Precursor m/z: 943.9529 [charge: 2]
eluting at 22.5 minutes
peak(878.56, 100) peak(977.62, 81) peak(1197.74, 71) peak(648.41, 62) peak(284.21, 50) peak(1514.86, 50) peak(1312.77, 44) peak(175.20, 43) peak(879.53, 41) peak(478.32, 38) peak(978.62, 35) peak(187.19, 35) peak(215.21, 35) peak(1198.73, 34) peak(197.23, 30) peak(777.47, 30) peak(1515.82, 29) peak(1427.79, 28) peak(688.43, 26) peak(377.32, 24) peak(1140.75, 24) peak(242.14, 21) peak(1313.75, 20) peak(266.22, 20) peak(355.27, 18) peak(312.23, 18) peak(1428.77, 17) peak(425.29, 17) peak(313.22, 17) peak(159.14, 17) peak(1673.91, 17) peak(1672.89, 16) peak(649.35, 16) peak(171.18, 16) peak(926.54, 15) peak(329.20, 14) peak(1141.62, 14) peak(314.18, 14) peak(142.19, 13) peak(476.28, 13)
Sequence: ITSASDDGYVTEGITTTR
Reliability: firm
Chemical formula: C78H127N21O33
Share of listed intensity explained: 82%
Bond coverage: 13 of 17
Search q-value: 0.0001
Species: Apis mellifera
Measured neutral mass: 1885.891 Da
Annotated peaks:
175.20  y1
187.19  a2
197.23  b2-H2O
215.21  b2
284.21  b3-H2O
355.27  b4-H2O
377.32  y3
478.32  y4
648.41  y6
649.35  y6 M+1
777.47  y7
878.56  y8
879.53  y8 M+1
977.62  y9
978.62  y9 M+1
1140.75  y10
1141.62  y10 M+1
1197.74  y11
1198.73  y11 M+1
1312.77  y12
1313.75  y12 M+1
1427.79  y13
1428.77  y13 M+1
1514.86  y14
1515.82  y14 M+1
1672.89  y16
1673.91  y16 M+1

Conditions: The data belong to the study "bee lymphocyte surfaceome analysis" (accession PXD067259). Sampled organism(s): Apis mellifera. Conditions of this sample: material: hemocytes; extract: cell-surface tryptic shaving peptides. Cleavage enzyme: trypsin. The peptide ions were fragmented by HCD; the mass spectrometer was Orbitrap Exploris 240. MS2 resolution: low (0.5 m/z tolerance).